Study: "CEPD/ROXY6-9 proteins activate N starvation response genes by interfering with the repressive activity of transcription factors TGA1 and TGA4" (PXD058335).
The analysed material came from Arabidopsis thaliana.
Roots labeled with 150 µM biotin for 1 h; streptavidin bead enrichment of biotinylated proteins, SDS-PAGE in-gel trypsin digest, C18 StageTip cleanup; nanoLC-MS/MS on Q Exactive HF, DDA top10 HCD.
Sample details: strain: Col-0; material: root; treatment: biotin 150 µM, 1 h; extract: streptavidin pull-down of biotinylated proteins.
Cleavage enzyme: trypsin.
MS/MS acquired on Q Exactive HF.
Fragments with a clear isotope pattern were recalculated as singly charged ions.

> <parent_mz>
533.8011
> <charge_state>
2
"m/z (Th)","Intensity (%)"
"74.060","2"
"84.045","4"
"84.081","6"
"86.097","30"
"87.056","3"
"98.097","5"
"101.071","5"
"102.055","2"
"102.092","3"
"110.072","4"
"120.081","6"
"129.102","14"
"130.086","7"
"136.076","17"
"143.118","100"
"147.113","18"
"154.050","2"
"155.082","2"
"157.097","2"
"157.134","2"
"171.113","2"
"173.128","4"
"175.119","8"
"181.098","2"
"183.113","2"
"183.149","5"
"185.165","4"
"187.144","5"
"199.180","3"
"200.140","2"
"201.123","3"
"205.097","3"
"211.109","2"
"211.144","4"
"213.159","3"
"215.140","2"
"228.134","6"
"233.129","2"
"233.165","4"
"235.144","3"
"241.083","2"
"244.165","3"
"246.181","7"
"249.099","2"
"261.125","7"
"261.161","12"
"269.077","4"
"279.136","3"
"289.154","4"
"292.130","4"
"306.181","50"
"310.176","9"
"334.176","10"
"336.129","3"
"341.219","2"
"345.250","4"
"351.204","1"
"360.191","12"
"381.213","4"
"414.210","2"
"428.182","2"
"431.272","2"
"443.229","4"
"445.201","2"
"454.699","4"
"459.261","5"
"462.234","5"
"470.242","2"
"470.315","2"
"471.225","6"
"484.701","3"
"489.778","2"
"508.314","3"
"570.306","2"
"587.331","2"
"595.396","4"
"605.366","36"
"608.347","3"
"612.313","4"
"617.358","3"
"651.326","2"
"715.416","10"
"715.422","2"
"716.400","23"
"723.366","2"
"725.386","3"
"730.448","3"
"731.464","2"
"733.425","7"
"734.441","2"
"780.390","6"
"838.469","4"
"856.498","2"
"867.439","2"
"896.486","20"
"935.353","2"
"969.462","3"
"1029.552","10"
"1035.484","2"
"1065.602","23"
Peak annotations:
mz,ion
147.113,y1
246.181,y2
345.250,y3
508.314,y4
605.366,y5
733.425,y6
896.486,y7
171.113,b1
334.176,b2
462.234,b3
129.102,y1-18
130.086,y1-17
716.400,y6-17
143.118,a1
306.181,a2
233.129,int PY-28
261.125,int PY
292.130,int YQ
360.191,int PYV
459.261,int PYVV
84.045,Imm-Q-17
84.081,Imm-K-17
86.097,Imm-L/I
101.071,Imm-Q
136.076,Imm-Y
Candidate sequences: {"[+57.0215]-LYQPYVVK": "85%"}
Monoisotopic mass: 1065.5859 Da | Mass error: +1.7 ppm | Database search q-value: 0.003 | Order not fixed by the main ion series: none